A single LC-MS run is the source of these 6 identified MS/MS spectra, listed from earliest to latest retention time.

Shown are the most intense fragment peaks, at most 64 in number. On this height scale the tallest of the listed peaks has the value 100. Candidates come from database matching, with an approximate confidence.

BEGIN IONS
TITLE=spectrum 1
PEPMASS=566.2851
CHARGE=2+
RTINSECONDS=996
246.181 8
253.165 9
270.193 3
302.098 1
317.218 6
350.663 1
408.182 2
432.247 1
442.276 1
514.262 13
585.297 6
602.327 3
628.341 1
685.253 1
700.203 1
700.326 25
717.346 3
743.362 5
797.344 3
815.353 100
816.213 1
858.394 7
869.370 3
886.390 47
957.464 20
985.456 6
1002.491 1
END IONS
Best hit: LREDADDAVK [99%]
Identified fragments:
246.181: y2
317.218: y3
432.247: y4
270.193: b2
514.262: b4
585.297: b5
700.326: b6
350.663: b6 2+
815.353: b7
408.182: b7 2+
886.390: b8
985.456: b9
253.165: b2-NH3
797.344: b7-H2O
869.370: b8-NH3
858.394: a8
957.464: a9
302.098: int DAD

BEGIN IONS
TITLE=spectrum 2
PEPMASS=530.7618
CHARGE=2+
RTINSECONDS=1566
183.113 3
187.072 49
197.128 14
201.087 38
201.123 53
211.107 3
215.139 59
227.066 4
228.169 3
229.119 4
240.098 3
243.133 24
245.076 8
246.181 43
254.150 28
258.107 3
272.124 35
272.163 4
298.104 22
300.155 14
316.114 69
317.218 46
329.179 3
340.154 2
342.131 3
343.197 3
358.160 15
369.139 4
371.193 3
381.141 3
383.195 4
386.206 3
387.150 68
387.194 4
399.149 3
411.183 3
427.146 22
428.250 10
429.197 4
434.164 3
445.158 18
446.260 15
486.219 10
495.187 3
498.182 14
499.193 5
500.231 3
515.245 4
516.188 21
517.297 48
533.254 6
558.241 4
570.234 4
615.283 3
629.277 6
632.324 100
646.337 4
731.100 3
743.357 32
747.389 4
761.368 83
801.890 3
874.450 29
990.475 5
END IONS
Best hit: ADLEDAEAVK [99%]
Identified fragments:
246.181: y2
317.218: y3
446.260: y4
517.297: y5
632.324: y6
761.368: y7
874.450: y8
187.072: b2
300.155: b3
429.197: b4
228.169: y2-H2O
428.250: y4-H2O
743.357: y7-H2O
411.183: b4-H2O
272.163: a3
201.087: int AE
201.123: int DL-CO
215.139: int LE-CO
227.066: int ED-H2O
229.119: int DL
243.133: int LE
245.076: int ED
272.124: int AEA
298.104: int EDA-H2O
316.114: int EDA
358.160: int DLE
371.193: int AEAV
387.150: int DAEA
445.158: int EDAE

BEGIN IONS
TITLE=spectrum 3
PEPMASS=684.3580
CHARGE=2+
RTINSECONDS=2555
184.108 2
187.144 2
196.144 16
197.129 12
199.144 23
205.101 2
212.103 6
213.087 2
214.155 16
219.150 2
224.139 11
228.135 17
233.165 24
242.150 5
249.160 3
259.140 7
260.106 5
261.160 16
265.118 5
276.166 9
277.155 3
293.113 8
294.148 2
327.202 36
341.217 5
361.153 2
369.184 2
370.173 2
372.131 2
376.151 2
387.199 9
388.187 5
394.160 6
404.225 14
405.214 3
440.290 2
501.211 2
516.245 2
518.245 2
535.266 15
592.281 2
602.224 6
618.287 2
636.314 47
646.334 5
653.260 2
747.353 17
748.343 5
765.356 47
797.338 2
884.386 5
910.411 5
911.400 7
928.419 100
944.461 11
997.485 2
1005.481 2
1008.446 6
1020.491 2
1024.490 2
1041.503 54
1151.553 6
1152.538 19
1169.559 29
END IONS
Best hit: VVQLYETMQTR [90%]
Identified fragments:
276.166: y2
404.225: y3
535.266: y4
636.314: y5
765.356: y6
928.419: y7
1041.503: y8
1169.559: y9
199.144: b2
327.202: b3
440.290: b4
259.140: y2-NH3
387.199: y3-NH3
518.245: y4-NH3
747.353: y6-H2O
910.411: y7-H2O
911.400: y7-NH3
1151.553: y9-H2O
1152.538: y9-NH3
214.155: int QL-CO
228.135: int VQ
242.150: int QL
249.160: int LY-CO
260.106: int MQ
265.118: int YE-CO
277.155: int LY
293.113: int YE
341.217: int VQL
361.153: int TMQ
376.151: int YET-H2O
394.160: int YET
405.214: int QLY

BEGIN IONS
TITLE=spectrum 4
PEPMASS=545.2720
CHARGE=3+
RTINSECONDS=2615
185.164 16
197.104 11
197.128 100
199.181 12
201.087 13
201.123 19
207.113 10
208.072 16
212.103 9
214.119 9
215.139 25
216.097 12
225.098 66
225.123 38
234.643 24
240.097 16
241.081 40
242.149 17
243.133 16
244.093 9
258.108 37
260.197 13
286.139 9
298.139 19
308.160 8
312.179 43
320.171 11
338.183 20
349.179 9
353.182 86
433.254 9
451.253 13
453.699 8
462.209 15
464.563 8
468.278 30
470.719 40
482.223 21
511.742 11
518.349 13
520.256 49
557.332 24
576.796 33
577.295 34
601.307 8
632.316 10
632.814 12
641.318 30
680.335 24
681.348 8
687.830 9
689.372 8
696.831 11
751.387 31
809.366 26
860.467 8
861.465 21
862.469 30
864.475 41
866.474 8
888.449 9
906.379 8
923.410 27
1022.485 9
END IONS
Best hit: [-17.0265]-QLQELVNENDRHR [99%]
Identified fragments:
312.179: y2
468.278: y3
234.643: y3 2+
349.179: y5 2+
470.719: y7 2+
520.256: y8 2+
576.796: y9 2+
641.318: y10 2+
225.123: b2
353.182: b3
482.223: b4
451.253: y3-NH3
809.366: y6-NH3
923.410: y7-NH3
462.209: y7-NH3 2+
1022.485: y8-NH3
511.742: y8-NH3 2+
632.316: y10-H2O 2+
696.831: y11-NH3 2+
207.113: b2-H2O
577.295: b5-H2O
197.128: a2
214.119: int VN
215.139: int EL-CO
216.097: int NE-CO
240.097: int QE-H2O
242.149: int LQ
243.133: int EL
244.093: int NE
258.108: int QE
632.814: y10-H2O 2+ M+1

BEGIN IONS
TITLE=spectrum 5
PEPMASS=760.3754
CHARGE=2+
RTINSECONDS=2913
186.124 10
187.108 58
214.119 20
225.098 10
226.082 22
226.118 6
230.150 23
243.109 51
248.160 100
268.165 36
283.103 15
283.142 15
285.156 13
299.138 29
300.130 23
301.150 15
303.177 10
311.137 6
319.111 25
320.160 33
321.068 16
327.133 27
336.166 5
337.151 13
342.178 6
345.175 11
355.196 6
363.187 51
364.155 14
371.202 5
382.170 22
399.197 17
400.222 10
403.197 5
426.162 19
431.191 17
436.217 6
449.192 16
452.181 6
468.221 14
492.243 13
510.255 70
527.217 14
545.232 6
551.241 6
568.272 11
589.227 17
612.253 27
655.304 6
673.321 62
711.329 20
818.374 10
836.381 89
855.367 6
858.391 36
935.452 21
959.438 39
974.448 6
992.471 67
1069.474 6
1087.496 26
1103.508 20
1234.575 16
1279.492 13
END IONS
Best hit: VSVNQGVYYFDTK [99%]
Identified fragments:
248.160: y2
363.187: y3
510.255: y4
673.321: y5
836.381: y6
935.452: y7
992.471: y8
1234.575: y10
187.108: b2
400.222: b4
230.150: y2-H2O
345.175: y3-H2O
492.243: y4-H2O
655.304: y5-H2O
818.374: y6-H2O
1103.508: y9-NH3
268.165: b3-H2O
568.272: b6-NH3
186.124: int VN-CO
214.119: int VN
243.109: int NQ
283.142: int YF-CO
285.156: int QGV
299.138: int YY-CO
300.130: int NQG
301.150: int SVN
311.137: int YF
320.160: int GVY
327.133: int YY
342.178: int VNQ
399.197: int VNQG
527.217: int YFDT
589.227: int YYFD

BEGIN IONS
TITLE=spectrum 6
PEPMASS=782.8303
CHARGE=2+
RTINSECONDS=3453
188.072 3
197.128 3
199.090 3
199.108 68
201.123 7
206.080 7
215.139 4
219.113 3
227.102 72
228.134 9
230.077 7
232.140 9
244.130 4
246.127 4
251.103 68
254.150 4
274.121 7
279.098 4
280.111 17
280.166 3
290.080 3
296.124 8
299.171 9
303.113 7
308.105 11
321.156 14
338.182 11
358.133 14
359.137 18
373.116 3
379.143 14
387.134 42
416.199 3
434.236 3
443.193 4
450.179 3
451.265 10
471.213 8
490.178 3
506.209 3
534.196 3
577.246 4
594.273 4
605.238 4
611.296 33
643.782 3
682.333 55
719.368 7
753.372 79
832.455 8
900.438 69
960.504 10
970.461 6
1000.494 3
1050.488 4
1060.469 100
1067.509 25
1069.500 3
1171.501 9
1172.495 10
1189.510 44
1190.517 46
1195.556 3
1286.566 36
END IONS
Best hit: DYPEC[+57.0215]FAAC[+57.0215]LYR [99%]
Identified fragments:
338.182: y2
451.265: y3
611.296: y4
682.333: y5
753.372: y6
900.438: y7
1060.469: y8
1189.510: y9
1286.566: y10
643.782: y10 2+
279.098: b2
321.156: y2-NH3
434.236: y3-NH3
594.273: y4-NH3
1171.501: y9-H2O
1172.495: y9-NH3
251.103: a2
199.108: int PE-CO
219.113: int FA
227.102: int PE
246.127: int C[+57.0215]L-CO
274.121: int C[+57.0215]L
280.111: int C[+57.0215]F-CO
290.080: int EC[+57.0215]
303.113: int AAC[+57.0215]
308.105: int C[+57.0215]F
379.143: int C[+57.0215]FA
387.134: int PEC[+57.0215]
416.199: int AAC[+57.0215]L
450.179: int C[+57.0215]FAA
605.238: int PEC[+57.0215]FA
1190.517: y9 M+1

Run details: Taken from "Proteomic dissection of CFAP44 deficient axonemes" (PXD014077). Source organism: Leishmania mexicana MHOM/GT/2001/U1103. The study asks how loss of the axonemal protein CFAP44 changes the protein composition of the Leishmania mexicana flagellar axoneme. Flagellar skeletons were purified from CFAP44 knockout promastigotes and the parental Cas9 T7 line and compared by label-free quantitative proteomics. Sample details: strain: MHOM/GT/2001/U1103 Cas9 T7; material: flagellar skeletons (axonemes) of promastigotes; genotype: parental (Cas9 T7); extract: detergent- and salt-insoluble flagellar skeleton fraction. The peptides result from digestion with trypsin. Precursors were fragmented using HCD; instrument: Q Exactive.